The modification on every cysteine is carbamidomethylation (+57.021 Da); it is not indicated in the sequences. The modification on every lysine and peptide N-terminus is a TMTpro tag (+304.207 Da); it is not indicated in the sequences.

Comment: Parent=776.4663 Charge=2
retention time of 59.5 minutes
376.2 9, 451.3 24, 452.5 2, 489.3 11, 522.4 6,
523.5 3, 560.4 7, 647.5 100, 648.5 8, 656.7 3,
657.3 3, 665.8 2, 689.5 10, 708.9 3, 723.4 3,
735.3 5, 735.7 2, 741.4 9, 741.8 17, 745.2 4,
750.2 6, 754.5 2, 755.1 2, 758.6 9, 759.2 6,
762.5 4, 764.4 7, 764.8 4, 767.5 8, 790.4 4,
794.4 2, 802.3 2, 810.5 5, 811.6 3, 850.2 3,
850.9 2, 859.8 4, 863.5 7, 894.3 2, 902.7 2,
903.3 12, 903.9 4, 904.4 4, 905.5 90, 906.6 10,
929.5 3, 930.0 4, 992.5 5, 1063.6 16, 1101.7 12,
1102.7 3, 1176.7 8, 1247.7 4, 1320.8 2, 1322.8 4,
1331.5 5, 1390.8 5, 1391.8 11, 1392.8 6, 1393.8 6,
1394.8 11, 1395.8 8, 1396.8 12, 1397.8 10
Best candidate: AIAETDPVK, 99%
Modifications: only the fixed ones
Molecular formula: C57[13C]14H120N12[15N]4O21
Precursor error: +1.0 ppm
Cleavages seen: 7 of 8
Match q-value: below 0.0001
From protein: Oligopeptide ABC transporter, periplasmic oligopeptide-binding protein OppA (KY5_5630, A0A291QGG7)
Position in protein: 520-528
Measured neutral mass: 1550.918 Da
Order taken from the database: P7-V8
Annotation:
376.2 9 = b1+, 451.3 24 = y1+, 452.5 2 = y1+ 13C, 489.3 11 = b2+, 522.4 6 = ?,
523.5 3 = ?, 560.4 7 = b3+, 647.5 100 = y3+, 648.5 8 = y3+ 13C, 656.7 3 = ?,
657.3 3 = ?, 665.8 2 = ?, 689.5 10 = b4+, 708.9 3 = ?, 723.4 3 = ?,
735.3 5 = ?, 735.7 2 = ?, 741.4 9 = ?, 741.8 17 = ?, 745.2 4 = ?,
750.2 6 = ?, 754.5 2 = ?, 755.1 2 = ?, 758.6 9 = ?, 759.2 6 = ?,
762.5 4 = ?, 764.4 7 = ?, 764.8 4 = ?, 767.5 8 = precursor-H2O++, 790.4 4 = b5+,
794.4 2 = ?, 802.3 2 = ?, 810.5 5 = ?, 811.6 3 = ?, 850.2 3 = ?,
850.9 2 = ?, 859.8 4 = ?, 863.5 7 = y5+, 894.3 2 = ?, 902.7 2 = ?,
903.3 12 = ?, 903.9 4 = ?, 904.4 4 = ?, 905.5 90 = b6+, 906.6 10 = b6+ 13C,
929.5 3 = ?, 930.0 4 = ?, 992.5 5 = y6+, 1063.6 16 = y7+, 1101.7 12 = b8+,
1102.7 3 = b8+ 13C, 1176.7 8 = y8+, 1247.7 4 = ?, 1320.8 2 = ?, 1322.8 4 = ?,
1331.5 5 = ?, 1390.8 5 = ?, 1391.8 11 = ?, 1392.8 6 = ?, 1393.8 6 = ?,
1394.8 11 = ?, 1395.8 8 = ?, 1396.8 12 = ?, 1397.8 10 = ?

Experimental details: Organism: Streptomyces formicae. Biomass from SFM agar (5 days, cellophane) lysed in SDS, chloroform/methanol precipitation, trypsin digestion in SDC, TMT16plex labelling, pooled, high-pH reversed-phase fractionation, LC-MS/MS on Orbitrap Eclipse. Sample conditions: material: whole-cell biomass; medium: SFM agar; time: 5 days growth. Cleaved with trypsin. Mass spectrometer Orbitrap Eclipse, fragmentation CID. Low-resolution MS/MS; allow 0.5 m/z on fragment masses.